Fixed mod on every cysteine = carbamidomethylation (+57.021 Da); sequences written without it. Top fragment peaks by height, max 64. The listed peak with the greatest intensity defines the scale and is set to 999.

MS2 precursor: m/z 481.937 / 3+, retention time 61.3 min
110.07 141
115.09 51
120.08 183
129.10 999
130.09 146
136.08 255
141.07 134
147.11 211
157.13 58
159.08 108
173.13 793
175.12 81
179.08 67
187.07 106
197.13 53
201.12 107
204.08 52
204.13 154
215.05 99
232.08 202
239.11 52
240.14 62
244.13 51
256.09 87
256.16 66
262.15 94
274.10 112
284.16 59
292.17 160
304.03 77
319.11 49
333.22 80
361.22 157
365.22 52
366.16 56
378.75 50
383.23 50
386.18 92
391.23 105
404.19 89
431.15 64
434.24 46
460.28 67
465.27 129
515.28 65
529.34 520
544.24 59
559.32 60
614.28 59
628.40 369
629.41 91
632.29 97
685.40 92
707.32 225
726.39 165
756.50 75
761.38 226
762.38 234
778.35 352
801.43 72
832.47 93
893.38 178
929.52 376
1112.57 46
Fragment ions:
y1 +K 147.11
y2 +G 204.13
y6 685.40
y7 +F 832.47
y8 +P 929.52
y8²⁺ 465.27
b2 +KD 244.13
b5 +GTL 515.28
y1-H2O 129.10
y1-NH3 130.09
immonium F 120.08
Sequence: KDGTLPFLRPDGK - 99%
Elemental formula: C65H106N18O19; Calculated mass: 1442.7882 Da; Share of listed intensity explained: 27%; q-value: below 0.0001; Taxon: Helicobacter cinaedi; Residues the ladder does not order: K1-D2, G3-L5, L8-D11

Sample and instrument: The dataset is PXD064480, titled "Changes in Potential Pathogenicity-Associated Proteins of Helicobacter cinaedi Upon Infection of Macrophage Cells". Taxon: Helicobacter cinaedi CCUG 18818 = ATCC BAA-847. Experimental condition: strain: ATCC BAA-847. Peptides were produced with trypsin as the protease. Note that the instrument was Q Exactive HF.